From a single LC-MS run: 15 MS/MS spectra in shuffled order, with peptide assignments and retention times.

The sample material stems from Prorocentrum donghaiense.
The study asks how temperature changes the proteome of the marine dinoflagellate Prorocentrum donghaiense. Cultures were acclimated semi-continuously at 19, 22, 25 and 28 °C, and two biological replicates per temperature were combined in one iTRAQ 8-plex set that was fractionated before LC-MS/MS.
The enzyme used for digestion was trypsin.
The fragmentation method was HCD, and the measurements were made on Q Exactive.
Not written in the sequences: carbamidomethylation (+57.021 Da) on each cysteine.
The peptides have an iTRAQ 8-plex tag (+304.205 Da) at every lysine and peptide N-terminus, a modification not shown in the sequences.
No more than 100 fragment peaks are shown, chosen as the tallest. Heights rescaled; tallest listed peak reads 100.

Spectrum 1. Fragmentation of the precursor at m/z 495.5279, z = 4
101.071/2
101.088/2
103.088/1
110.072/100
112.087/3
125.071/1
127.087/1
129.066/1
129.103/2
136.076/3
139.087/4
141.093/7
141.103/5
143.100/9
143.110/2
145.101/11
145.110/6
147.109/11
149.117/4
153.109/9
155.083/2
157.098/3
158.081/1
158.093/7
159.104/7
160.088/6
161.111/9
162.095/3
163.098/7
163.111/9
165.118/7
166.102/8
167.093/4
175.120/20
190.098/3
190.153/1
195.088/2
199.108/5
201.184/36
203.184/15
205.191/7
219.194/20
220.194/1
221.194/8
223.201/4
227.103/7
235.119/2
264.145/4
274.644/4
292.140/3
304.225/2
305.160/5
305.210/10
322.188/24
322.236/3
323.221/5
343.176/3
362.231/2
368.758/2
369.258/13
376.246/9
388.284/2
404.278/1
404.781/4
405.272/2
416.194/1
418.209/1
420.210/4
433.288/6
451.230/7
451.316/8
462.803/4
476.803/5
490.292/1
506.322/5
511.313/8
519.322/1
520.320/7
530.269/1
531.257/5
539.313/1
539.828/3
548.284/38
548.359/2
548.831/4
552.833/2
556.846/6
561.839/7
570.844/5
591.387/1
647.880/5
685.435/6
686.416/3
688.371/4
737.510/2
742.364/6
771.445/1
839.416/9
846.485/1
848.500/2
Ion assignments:
101.071: int. AG-28
110.072: immonium H
112.087: immonium R-17
127.087: int. PG-28
129.066: int. AG
155.083: int. PG
158.093: y1-17
167.093: int. GH-28
175.120: y1
195.088: int. GH
199.108: int. TP
227.103: int. PE
235.119: int. HP
274.644: y4^2+
292.140: int. PGH
305.160: y2-17
305.210: intact tag
322.188: y2
343.176: y5^2+
369.258: b1^2+
404.781: b2^2+
420.210: y7^2+
433.288: b3^2+
451.230: y3
476.803: b4^2+
511.313: b5-18^2+
520.320: b5^2+
530.269: y4-18
531.257: y4-17
548.284: y4
561.839: b6-18^2+
570.844: b6^2+
647.880: b8^2+
737.510: b1
742.364: y6
839.416: y7
Proposed peptides:
* KAGSSTPGHPEFR | 0.99
Elution time: 11.9 minutes

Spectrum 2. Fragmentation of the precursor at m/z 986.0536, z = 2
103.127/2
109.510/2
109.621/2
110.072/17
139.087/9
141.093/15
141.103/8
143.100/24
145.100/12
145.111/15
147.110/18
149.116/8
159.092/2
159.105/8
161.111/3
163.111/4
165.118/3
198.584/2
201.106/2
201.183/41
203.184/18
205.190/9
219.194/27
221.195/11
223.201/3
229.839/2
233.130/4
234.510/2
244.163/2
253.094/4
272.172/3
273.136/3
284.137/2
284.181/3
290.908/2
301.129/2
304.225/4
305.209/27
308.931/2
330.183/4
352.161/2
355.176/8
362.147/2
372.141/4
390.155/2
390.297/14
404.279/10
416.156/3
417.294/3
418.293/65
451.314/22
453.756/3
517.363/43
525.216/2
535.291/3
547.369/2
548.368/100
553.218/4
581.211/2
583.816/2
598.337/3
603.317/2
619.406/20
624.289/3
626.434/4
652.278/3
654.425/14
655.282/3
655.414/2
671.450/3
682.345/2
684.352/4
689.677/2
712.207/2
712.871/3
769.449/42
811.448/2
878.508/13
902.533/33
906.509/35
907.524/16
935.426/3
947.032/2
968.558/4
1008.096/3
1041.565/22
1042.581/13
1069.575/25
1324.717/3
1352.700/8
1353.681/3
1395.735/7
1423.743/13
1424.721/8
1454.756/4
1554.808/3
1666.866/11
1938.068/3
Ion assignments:
110.072: immonium H
159.092: immonium W
253.094: int. HD
273.136: int. HY-28
284.137: int. PW
301.129: int. HY
305.209: intact tag
352.161: int. VHD
355.176: int. PWA
390.297: a1
416.156: int. DHY
418.293: b1
451.314: y1
453.756: b5^2+
517.363: b2
535.291: b6^2+
548.368: y2
553.218: int. HDHY
583.816: b7^2+
619.406: y3
626.434: a3
654.425: b3
769.449: b4
878.508: a5
902.533: y5
906.509: b5
1069.575: b6
1352.700: b8
1395.735: a9
1423.743: b9
1454.756: y9
Proposed peptides:
* IVHDHYPWAPK | 0.99
Elution time: 27.3 minutes

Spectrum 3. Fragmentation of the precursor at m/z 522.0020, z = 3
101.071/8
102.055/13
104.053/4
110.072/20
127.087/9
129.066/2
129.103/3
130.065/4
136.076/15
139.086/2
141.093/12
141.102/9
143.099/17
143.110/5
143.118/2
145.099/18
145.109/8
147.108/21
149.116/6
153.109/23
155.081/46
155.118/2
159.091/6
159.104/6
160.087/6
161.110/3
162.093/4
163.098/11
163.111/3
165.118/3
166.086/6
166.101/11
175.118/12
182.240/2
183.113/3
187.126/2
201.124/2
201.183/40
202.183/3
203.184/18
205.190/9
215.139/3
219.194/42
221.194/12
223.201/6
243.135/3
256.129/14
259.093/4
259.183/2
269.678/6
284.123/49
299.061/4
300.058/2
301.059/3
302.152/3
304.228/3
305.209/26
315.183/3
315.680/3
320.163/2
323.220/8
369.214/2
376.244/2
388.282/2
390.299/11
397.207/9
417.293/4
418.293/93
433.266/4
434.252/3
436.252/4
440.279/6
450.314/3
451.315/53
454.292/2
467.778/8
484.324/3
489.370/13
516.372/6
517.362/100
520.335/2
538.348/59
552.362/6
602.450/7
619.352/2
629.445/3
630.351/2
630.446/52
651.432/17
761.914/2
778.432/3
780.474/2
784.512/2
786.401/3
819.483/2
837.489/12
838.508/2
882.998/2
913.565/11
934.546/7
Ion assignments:
102.055: immonium E
127.087: int. PG-28
155.081: int. PG
183.113: int. LS-18
201.124: int. LS
215.139: int. EL-28
243.135: int. EL
269.678: y2^2+
284.123: int. PGE
305.209: intact tag
390.299: a1
397.207: int. LPGE
418.293: b1
451.315: y1
467.778: y6^2+
489.370: a2
517.362: b2
520.335: y2-18
538.348: y2
602.450: a3
630.446: b3
651.432: y3
780.474: y4
784.512: b5
819.483: y5-18
837.489: y5
913.565: b6
934.546: y6
Proposed peptides:
* LVLPGELSK | 0.99
Elution time: 44.6 minutes

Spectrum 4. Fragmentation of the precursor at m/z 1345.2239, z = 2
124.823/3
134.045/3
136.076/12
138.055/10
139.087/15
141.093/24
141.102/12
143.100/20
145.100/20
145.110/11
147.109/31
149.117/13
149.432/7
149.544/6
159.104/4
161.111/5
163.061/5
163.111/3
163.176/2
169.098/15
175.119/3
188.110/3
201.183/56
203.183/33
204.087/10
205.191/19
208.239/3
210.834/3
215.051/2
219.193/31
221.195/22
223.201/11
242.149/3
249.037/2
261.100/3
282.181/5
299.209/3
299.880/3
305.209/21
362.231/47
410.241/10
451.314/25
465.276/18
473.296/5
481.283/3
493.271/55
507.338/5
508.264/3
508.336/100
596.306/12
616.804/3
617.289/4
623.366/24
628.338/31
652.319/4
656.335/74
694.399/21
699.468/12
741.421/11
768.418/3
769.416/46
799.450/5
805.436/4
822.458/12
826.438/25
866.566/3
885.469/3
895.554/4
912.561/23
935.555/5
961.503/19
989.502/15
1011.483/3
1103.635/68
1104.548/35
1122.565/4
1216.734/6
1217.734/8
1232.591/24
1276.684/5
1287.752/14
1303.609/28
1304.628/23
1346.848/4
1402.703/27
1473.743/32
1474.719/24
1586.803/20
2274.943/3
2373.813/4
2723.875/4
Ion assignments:
136.076: immonium Y
141.102: int. PA-28
169.098: int. PA
242.149: int. LQ
282.181: int. ALP
305.209: intact tag
362.231: b1
410.241: int. PALQ
451.314: y1
465.276: a2
493.271: b2
508.336: y2
623.366: y3
628.338: a3
656.335: b3
694.399: y4
741.421: a4
769.416: b4
805.436: y5-17
822.458: y5
826.438: b5
935.555: y6
961.503: a6
989.502: b6
1103.635: y8
1104.548: b7
1216.734: y9
1217.734: y9 13C
1232.591: b8
1287.752: y10
1303.609: b9
1402.703: b10
1473.743: b11
1586.803: b12
Proposed peptides:
* GMYLGYDQAVALPALQADGK | 0.99
Elution time: 55.5 minutes

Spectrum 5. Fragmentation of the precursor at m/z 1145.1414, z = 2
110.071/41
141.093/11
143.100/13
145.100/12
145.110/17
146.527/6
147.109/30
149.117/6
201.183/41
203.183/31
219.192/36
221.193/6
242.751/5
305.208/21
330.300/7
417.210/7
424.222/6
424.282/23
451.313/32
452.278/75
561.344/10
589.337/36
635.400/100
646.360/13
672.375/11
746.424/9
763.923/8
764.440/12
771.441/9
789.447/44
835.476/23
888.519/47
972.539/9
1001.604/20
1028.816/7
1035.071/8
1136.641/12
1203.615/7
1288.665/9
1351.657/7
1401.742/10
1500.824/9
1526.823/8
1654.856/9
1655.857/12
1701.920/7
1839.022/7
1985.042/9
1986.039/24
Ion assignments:
110.071: immonium H
424.282: a1
451.313: y1
452.278: b1
561.344: a2
589.337: b2
635.400: y3
672.375: b3-18
746.424: y4-18
764.440: y4
771.441: b4-18
789.447: b4
835.476: y5
888.519: b5
972.539: y6
1001.604: b6
1136.641: p-17^2+
1288.665: y9
1401.742: y10
1500.824: y11
1654.856: b12
1655.857: b12 13C
Proposed peptides:
* FHTVVISTQHAEPSK | 0.99
Elution time: 23.3 minutes

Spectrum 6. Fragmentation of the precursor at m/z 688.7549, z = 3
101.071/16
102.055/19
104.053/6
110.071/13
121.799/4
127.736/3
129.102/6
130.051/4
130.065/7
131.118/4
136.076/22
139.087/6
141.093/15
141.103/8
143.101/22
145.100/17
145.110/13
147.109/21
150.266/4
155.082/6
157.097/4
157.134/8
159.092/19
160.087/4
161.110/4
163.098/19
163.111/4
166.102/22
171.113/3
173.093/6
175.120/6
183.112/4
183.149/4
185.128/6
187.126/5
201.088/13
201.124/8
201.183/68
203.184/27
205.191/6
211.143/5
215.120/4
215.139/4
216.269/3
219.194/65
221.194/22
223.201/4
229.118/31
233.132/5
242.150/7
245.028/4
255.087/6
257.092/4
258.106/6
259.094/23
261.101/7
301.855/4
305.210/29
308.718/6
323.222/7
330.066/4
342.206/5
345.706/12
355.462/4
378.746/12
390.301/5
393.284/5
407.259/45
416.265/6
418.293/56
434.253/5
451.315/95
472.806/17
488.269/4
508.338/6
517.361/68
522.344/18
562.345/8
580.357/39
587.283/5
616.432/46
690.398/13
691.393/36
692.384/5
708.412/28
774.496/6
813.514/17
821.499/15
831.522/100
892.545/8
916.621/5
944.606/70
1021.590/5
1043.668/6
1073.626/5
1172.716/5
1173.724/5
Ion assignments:
101.071: immonium Q
102.055: immonium E
157.134: int. AL-28
171.113: int. VA
173.093: int. EA-28
185.128: int. AL
201.088: int. EA
201.124: int. VE-28
229.118: int. VE
242.150: int. LQ
258.106: int. QE
305.210: intact tag
345.706: y3-18^2+
390.301: a1
418.293: b1
451.315: y1
517.361: b2
562.345: y2-18
580.357: y2
616.432: b3
690.398: y3-18
691.393: y3-17
708.412: y3
774.496: b5
813.514: b6-18
821.499: y4
831.522: b6
892.545: y5
944.606: b7
1021.590: y6
1043.668: b8
1172.716: b9
1173.724: b9 13C
Proposed peptides:
* LVVASGLVEALQEK | 0.99
Elution time: 57.7 minutes

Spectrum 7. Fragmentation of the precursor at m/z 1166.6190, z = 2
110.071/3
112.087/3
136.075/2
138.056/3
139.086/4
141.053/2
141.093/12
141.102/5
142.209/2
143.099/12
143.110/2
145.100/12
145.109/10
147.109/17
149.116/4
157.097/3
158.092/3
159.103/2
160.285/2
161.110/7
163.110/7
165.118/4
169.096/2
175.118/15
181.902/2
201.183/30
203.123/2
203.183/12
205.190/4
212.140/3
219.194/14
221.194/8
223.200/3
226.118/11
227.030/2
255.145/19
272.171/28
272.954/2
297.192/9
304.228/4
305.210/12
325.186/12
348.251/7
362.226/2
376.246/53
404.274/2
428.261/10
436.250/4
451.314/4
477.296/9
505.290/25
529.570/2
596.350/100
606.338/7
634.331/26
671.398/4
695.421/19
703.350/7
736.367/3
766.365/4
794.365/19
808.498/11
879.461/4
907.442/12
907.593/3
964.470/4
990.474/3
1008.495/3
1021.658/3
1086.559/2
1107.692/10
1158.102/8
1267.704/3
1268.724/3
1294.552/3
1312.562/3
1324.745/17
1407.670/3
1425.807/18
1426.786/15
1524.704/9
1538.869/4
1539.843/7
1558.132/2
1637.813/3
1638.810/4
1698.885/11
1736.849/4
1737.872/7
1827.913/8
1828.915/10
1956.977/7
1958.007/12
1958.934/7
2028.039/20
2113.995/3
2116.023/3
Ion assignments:
112.087: immonium R-17
141.102: int. PA-28
157.097: int. GV
158.092: y1-17
169.096: int. PA
175.118: y1
226.118: int. PAG
255.145: y2-17
272.171: y2
305.210: intact tag
325.186: int. VPAG
348.251: a1
376.246: b1
428.261: y4
477.296: a2
505.290: b2
596.350: y6
606.338: a3
634.331: b3
695.421: y7
766.365: a4
794.365: b4
808.498: y8
907.442: b5
990.474: b6-18
1008.495: b6
1107.692: y11
1158.102: p-17^2+
1267.704: y12
1294.552: b9-18
1312.562: b9
1324.745: y13
1407.670: b10-18
1425.807: y14
1524.704: b11
1538.869: y15
1637.813: b12
1638.810: b12 13C
1698.885: y16
1827.913: y17
1828.915: y17 13C
1956.977: y18
Proposed peptides:
* AEECLTGCSLVLVPAGVPR | 0.99
Elution time: 54.8 minutes

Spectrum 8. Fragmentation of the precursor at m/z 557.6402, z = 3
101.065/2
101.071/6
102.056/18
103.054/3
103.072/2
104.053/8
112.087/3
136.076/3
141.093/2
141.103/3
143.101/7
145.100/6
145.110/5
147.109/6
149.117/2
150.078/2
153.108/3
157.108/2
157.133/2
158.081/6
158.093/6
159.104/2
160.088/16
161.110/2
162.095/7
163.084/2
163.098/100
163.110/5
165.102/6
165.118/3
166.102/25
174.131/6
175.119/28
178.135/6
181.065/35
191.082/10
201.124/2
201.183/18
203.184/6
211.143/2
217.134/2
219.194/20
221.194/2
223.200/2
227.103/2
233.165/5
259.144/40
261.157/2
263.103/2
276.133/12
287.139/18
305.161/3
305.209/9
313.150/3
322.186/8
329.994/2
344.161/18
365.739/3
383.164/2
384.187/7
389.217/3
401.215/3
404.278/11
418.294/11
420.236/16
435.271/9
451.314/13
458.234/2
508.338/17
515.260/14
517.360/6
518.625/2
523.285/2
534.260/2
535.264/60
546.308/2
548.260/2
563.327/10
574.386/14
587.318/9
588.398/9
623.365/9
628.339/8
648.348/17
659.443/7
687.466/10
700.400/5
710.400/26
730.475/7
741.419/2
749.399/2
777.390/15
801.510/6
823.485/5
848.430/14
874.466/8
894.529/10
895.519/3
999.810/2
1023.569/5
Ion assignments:
101.071: immonium Q
102.056: immonium E
112.087: immonium R-17
157.108: y1-18
158.093: y1-17
175.119: y1
305.161: y2-17
322.186: y2
389.217: int. IFQ
420.236: b1
435.271: y3
535.264: b2
546.308: y4-17
563.327: y4
648.348: b3
710.400: y5
749.399: a4
777.390: b4
823.485: y6
848.430: b5
894.529: y7
1023.569: y8
Proposed peptides:
* DDIEAIFQLFR | 0.99
Elution time: 58.1 minutes

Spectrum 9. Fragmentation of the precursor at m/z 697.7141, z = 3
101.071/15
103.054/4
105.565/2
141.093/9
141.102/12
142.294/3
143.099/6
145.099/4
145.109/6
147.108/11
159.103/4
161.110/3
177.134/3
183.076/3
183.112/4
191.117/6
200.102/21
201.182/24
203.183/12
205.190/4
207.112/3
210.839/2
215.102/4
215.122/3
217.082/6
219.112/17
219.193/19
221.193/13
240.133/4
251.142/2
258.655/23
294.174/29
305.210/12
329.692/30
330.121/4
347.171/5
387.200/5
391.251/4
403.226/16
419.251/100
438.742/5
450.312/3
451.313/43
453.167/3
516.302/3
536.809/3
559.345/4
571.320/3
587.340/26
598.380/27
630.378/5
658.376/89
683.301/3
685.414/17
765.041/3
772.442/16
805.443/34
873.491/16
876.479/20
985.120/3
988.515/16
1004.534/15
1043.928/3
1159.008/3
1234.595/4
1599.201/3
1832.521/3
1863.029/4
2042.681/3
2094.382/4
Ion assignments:
101.071: immonium Q
191.117: int. AF-28
200.102: int. AQ
215.102: int. VD
217.082: int. DT
219.112: int. AF
240.133: int. PAA
305.210: intact tag
387.200: int. PAAF
419.251: b1
451.313: y1
516.302: b2
559.345: a3
587.340: b3
598.380: y2
630.378: a4
658.376: b4
685.414: y3
772.442: y4
805.443: b5
873.491: y5
876.479: b6
988.515: y6
1004.534: b7
Proposed peptides:
* NPAAFAQVDTSSFK | 0.99
Elution time: 41.9 minutes

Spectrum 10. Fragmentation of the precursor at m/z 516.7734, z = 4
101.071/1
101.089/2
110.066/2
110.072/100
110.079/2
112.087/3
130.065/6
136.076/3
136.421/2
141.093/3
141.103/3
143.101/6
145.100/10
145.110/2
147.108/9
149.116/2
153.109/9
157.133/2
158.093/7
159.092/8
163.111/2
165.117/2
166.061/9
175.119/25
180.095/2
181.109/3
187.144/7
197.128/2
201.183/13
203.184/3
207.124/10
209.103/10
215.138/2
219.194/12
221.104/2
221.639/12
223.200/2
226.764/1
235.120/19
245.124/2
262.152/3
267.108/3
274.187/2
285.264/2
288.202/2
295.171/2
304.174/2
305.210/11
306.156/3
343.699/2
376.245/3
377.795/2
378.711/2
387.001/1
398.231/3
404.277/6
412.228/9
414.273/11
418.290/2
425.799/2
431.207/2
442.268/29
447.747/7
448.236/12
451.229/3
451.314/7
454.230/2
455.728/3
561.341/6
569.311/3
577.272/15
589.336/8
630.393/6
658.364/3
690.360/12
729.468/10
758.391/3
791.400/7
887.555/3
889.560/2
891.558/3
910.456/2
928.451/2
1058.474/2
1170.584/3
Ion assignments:
110.072: immonium H
112.087: immonium R-17
158.093: y1-17
159.092: immonium W
175.119: y1
181.109: int. HA-28
187.144: int. TI-28
197.128: int. TI-18
207.124: int. PH-28
209.103: int. HA
215.138: int. TI
221.639: b1^2+
235.120: int. PH
245.124: y2-17
262.152: y2
267.108: int. EH
295.171: b2^2+
305.210: intact tag
306.156: int. PHA
343.699: b3^2+
412.228: b4^2+
414.273: a1
431.207: y3-17
442.268: b1
447.747: b5^2+
448.236: y3
451.229: int. HAIE
455.728: y7-18^2+
561.341: a2
577.272: y4
589.336: b2
690.360: y5
791.400: y6
910.456: y7-18
928.451: y7
1170.584: y9
Proposed peptides:
* HFPHAIEHTIEWSR | 0.99
Elution time: 29.4 minutes

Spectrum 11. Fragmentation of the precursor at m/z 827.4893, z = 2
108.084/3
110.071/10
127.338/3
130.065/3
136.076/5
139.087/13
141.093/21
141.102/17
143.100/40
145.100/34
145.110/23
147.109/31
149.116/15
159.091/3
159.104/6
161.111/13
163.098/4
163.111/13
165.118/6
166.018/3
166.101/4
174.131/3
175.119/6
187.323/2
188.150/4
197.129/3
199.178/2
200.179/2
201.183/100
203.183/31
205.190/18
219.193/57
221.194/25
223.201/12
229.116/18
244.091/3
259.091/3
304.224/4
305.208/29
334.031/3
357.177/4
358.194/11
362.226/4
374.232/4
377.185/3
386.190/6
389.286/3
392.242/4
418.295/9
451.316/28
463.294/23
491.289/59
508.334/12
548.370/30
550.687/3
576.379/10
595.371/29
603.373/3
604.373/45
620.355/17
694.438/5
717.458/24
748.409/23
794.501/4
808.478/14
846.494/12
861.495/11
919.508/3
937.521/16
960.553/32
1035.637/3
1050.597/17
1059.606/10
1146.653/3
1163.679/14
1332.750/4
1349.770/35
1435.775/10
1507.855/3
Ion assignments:
159.091: immonium W
305.208: intact tag
357.177: int. IEN
451.316: y1
463.294: a1
491.289: b1
508.334: y2
576.379: a2
595.371: y3
604.373: b2
694.438: y4
717.458: b3
808.478: y5
846.494: b4
919.508: y6-18
937.521: y6
960.553: b5
1050.597: y7
1059.606: b6
1146.653: b7
1163.679: y8
Proposed peptides:
* WLIENVSGK | 0.99
Elution time: 47.0 minutes

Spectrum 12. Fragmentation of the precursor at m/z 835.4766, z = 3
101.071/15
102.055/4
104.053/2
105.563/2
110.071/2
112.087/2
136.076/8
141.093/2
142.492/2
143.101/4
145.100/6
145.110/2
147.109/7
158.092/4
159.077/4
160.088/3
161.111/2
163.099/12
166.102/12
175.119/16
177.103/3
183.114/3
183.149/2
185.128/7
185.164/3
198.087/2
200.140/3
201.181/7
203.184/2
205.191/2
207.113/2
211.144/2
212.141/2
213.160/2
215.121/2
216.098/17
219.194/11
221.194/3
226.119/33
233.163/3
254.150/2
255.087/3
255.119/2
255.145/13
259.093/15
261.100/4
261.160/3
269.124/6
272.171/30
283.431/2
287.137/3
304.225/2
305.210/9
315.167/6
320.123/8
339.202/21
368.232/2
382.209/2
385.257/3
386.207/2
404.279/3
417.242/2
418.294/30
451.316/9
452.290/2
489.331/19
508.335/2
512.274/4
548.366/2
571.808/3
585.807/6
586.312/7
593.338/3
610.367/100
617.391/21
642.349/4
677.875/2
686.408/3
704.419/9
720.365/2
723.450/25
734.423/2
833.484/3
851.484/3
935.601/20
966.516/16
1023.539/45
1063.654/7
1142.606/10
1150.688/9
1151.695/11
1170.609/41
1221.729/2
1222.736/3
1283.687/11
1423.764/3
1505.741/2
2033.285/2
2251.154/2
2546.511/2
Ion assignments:
101.071: immonium Q
112.087: immonium R-17
158.092: y1-17
159.077: int. AS
175.119: y1
183.149: int. IP-28
185.128: int. LA
185.164: int. VL-28
198.087: int. QS-18
211.144: int. IP
213.160: int. VL
216.098: int. QS
226.119: int. PQ
233.163: int. FL-28
255.145: y2-17
261.160: int. FL
269.124: int. AQS-18
272.171: y2
287.137: int. AQS
305.210: intact tag
315.167: int. SQV
320.123: int. FDG
339.202: int. IPQ
368.232: y3-17
385.257: y3
418.294: b1
489.331: b2
593.338: y5-17
610.367: y5
617.391: b3
686.408: b4-18
704.419: b4
723.450: y6
833.484: b5-18
851.484: b5
935.601: y8
966.516: b6
1023.539: b7
1063.654: y9
1142.606: a8
1150.688: y10
1151.695: y10 13C
1170.609: b8
1221.729: y11
1222.736: y11 13C
1283.687: b9
1423.764: b11-18
Proposed peptides:
* LAQSFDGFLASQVLIPQIPR | 0.99
Elution time: 58.0 minutes

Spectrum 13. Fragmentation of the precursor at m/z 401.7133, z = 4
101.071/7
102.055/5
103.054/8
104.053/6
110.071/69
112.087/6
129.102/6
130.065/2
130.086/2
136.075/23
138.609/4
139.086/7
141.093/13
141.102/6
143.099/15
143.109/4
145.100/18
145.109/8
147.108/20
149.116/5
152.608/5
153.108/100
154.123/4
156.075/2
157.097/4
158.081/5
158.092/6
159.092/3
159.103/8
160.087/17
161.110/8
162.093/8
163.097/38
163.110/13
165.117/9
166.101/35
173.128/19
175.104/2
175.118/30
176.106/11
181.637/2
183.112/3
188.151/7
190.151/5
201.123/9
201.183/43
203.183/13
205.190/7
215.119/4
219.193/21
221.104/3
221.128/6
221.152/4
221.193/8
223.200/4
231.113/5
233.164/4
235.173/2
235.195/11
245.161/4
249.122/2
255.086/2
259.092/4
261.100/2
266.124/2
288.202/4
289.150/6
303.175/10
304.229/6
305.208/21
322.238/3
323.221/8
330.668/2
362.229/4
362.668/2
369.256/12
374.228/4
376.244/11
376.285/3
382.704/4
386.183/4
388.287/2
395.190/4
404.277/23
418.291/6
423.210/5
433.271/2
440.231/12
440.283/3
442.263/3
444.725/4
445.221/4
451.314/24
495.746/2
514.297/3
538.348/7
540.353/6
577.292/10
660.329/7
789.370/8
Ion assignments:
101.071: immonium Q
102.055: immonium E
104.053: immonium M
110.071: immonium H
112.087: immonium R-17
158.092: y1-17
175.118: y1
289.150: y4^2+
303.175: y2
305.208: intact tag
330.668: y5-64^2+
362.668: y5^2+
376.285: a1
404.277: b1
423.210: y3-17
440.231: y3
577.292: y4
660.329: y5-64
789.370: y6-64
Proposed peptides:
* VFTVEM(ox)HHQR | 0.99
Elution time: 14.7 minutes

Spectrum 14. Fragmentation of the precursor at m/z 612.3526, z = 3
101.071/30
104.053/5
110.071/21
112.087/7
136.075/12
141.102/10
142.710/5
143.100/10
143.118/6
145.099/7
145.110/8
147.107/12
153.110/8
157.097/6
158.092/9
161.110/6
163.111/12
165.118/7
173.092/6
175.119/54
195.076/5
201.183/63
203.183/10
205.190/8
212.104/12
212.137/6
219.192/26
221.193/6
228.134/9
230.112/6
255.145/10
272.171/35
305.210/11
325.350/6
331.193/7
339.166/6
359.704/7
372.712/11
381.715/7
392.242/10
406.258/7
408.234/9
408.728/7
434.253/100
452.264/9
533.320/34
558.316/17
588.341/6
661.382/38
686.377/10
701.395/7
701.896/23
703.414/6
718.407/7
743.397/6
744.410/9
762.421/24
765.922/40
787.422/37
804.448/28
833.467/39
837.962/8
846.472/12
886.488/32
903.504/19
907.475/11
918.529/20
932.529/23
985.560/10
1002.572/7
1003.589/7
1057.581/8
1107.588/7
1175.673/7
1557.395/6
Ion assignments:
101.071: immonium Q
112.087: immonium R-17
158.092: y1-17
173.092: int. TA
175.119: y1
212.104: int. QT-18
228.134: int. VQ
230.112: int. QT
255.145: y2-17
272.171: y2
305.210: intact tag
406.258: a1
434.253: b1
452.264: y7^2+
533.320: b2
558.316: y4-17
661.382: b3
686.377: y5-17
701.395: y12^2+
744.410: b4-18
762.421: b4
787.422: y6-17
804.448: y6
833.467: b5
886.488: y7-17
903.504: y7
932.529: b6
985.560: y8-17
1002.572: y8
Proposed peptides:
* EVQTAVVTQFRPR | 0.99
Elution time: 32.2 minutes

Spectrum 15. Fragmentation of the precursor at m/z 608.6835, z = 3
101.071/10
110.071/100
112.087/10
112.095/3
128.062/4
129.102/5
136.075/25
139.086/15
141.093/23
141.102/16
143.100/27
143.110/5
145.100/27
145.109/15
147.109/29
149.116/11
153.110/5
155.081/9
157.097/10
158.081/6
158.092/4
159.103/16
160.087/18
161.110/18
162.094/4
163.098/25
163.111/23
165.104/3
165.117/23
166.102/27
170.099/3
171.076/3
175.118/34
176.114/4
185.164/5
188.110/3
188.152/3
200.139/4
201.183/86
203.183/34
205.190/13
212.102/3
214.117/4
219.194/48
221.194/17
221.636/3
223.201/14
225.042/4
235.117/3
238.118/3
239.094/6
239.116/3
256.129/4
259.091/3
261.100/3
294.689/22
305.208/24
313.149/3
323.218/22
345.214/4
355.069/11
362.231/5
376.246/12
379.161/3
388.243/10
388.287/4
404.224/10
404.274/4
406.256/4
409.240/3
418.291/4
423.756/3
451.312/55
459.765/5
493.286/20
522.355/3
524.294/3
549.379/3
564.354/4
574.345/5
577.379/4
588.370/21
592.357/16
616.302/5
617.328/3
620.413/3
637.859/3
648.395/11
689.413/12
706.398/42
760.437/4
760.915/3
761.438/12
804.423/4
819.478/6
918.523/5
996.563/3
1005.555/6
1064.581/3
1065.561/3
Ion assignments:
110.071: immonium H
294.689: y2^2+
305.208: intact tag
345.214: y3^2+
406.256: b1
409.240: y5^2+
451.312: y1
459.765: y6^2+
493.286: b2
564.354: a3
574.345: b3-18
588.370: y2
592.357: b3
689.413: y3
706.398: b4
819.478: b5
918.523: y6
1005.555: y7
1064.581: b8
Proposed peptides:
* TSVNLSTGATHK | 0.99
Elution time: 14.4 minutes